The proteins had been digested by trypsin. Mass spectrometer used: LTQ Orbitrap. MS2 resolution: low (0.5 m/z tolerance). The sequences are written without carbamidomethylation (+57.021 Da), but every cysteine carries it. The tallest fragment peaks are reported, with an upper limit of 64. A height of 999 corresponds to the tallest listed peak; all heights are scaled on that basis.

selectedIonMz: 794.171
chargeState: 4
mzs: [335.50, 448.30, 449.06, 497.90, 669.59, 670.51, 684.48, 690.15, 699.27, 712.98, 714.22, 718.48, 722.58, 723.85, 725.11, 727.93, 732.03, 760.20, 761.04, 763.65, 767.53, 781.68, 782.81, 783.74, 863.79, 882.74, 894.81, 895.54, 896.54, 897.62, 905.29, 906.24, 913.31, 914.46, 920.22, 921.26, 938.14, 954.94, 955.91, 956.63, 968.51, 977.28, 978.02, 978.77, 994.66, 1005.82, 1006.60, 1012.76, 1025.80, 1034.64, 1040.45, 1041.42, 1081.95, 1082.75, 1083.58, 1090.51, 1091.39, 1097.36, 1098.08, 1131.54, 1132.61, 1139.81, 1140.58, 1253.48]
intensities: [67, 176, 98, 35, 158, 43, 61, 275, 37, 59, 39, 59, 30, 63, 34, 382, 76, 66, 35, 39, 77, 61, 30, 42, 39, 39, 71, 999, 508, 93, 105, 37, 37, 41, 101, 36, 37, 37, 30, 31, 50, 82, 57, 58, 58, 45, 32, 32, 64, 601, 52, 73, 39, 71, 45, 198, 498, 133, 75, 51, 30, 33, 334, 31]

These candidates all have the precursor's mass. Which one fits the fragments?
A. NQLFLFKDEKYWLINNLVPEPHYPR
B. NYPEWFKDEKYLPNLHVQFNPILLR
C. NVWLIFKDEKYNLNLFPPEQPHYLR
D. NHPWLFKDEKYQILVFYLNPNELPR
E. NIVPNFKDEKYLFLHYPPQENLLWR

Candidate A. The b and y ion matches total 23 for A, 5 for B, 2 for C, 5 for D and 5 for E.

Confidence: 99%
Explained peaks:
- y5, 669.59
- y7, 895.54
- y7++, 448.30
- y12++, 725.11
- b14++, 920.22
- b15++, 977.28
- b16+++, 690.15
- b18++, 1140.58
- b17++ or y9-NH3, 1090.51
- y5 isotope, 670.51
- y7 isotope, 896.54